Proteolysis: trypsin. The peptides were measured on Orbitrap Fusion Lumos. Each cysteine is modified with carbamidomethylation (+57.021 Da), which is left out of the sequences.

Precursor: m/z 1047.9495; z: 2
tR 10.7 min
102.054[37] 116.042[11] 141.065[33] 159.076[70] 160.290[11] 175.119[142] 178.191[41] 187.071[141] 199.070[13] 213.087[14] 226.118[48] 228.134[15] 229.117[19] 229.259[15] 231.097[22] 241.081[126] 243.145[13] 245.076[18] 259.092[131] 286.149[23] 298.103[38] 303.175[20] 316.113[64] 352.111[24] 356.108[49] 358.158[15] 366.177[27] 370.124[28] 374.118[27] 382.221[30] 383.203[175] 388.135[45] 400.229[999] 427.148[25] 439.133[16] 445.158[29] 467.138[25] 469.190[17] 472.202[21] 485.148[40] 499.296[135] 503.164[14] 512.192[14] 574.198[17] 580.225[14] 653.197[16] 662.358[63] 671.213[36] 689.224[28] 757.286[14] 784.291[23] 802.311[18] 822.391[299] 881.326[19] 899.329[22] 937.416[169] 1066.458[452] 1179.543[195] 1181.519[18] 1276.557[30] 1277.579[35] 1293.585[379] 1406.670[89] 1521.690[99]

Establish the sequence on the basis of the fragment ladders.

With a charge of 2+, the precursor at m/z 1047.9495 amounts to 2093.884 Da as a neutral molecule.

y ladder, read from the C-terminal end, beginning with water plus a proton (19.018):
y1 175.119: +156.101 = R
y2 303.175: +128.056 = Q
y3 400.229: +97.054 = P
y4 499.296: +99.067 = V
y5 662.358: +163.062 = Y
y6 822.391: +160.033 = C(+57.02)
y7 937.416: +115.025 = D
y8 1066.458: +129.042 = E
y9 1179.543: +113.085 = L/I
y10 1293.585: +114.042 = N
y11 1406.670: +113.085 = L/I
y12 1521.690: +115.020 = D
Final y -> MH+: 573.20 = a gap (residues unknown)

b series from the N-terminal end, starting value H+ (1.007):
b 187.071: +186.064 = tentatively W, or A + D, or E + G, order unknown
b 316.113: +129.042 = E
b 445.158: +129.045 = E
b 574.198: +129.040 = E
b 689.224: +115.026 = D
b 802.311: +113.087 = L/I

Result: (186.064 Da)EEEDLNLEDCYVPQR, incomplete where a mass is shown. L stands for leucine or isoleucine, which have the same mass.

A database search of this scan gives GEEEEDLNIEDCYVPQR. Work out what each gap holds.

- GE: calculated 186.064, observed 186.064
Whole peptide: calculated 2093.885 Da, measured 2093.884.

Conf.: 99%
Identified fragments: 175.119 (y1) | 303.175 (y2) | 400.229 (y3) | 499.296 (y4) | 662.358 (y5) | 822.391 (y6) | 937.416 (y7) | 1066.458 (y8) | 1179.543 (y9) | 1293.585 (y10) | 1406.670 (y11) | 1521.690 (y12) | 187.071 (b2) | 316.113 (b3) | 445.158 (b4) | 574.198 (b5) | 689.224 (b6) | 802.311 (b7) | 286.149 (y2-17) | 382.221 (y3-18) | 383.203 (y3-17) | 1276.557 (y10-17) | 298.103 (b3-18) | 427.148 (b4-18) | 671.213 (b6-18) | 784.291 (b7-18) | 899.329 (b8-17) | 159.076 (a2) | 226.118 (int(PQ)) | 228.134 (int(LN)) | 229.117 (int(DL)) | 231.097 (int(EE-28)) | 241.081 (int(EE-18)) | 245.076 (int(ED)) | 259.092 (int(EE)) | 356.108 (int(EED-18)) | 358.158 (int(EDL)) | 370.124 (int(EEE-18)) | 374.118 (int(EED)) | 388.135 (int(EEE)) | 472.202 (int(EDLN)) | 503.164 (int(EEED)) | 102.054 (Imm-E)